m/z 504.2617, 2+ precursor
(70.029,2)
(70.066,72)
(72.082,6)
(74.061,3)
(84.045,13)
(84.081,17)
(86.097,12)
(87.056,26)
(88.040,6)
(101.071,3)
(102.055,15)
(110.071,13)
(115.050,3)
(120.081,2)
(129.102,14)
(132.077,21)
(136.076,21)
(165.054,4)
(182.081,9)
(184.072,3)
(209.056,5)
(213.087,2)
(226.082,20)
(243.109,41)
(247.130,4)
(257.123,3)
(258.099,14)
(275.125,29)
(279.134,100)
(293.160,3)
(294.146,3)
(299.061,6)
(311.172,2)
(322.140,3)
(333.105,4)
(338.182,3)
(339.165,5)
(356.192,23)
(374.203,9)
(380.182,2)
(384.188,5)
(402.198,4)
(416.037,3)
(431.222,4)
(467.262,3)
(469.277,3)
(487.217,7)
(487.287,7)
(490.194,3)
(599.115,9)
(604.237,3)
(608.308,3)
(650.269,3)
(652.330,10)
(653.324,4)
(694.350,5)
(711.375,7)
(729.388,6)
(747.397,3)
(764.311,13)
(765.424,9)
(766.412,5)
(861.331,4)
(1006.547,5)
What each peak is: y1 +Y at 182.081, y2 +P at 279.134, y3 +T at 380.182, y6 +KSG at 652.330, b2 +NQ at 243.109, b3 +I at 356.192, b7 at 729.388, y7-H2O at 747.397, y7-H2O++ at 374.203, b2-NH3 at 226.082, b3-H2O at 338.182, b3-NH3 at 339.165, b4-NH3 at 467.262, b7-H2O at 711.375, a1 at 87.056, imm P at 70.066, imm T at 74.061, imm Q-NH3 at 84.045, imm K-NH3 at 84.081, imm L/I at 86.097, imm Q at 101.071, imm Y at 136.076
First choice: NQIKSGTPY 99%
Mods: none | Molecular formula: C44H70N12O15 | Calculated monoisotopic mass: 1006.5084 Da | Error: +0.5 ppm | Matched intensity: 61% | Backbone bonds with an ion: 5 of 8 | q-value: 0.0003 | Precursor neutral mass: 1006.509 Da

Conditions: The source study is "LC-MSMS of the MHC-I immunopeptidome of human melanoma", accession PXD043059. In terms of species, the sample is from Homo sapiens. Conditions of this sample: extract: MHC class I immunoprecipitated peptides. No protease step here; the peptides were measured undigested. Run on orbitrap.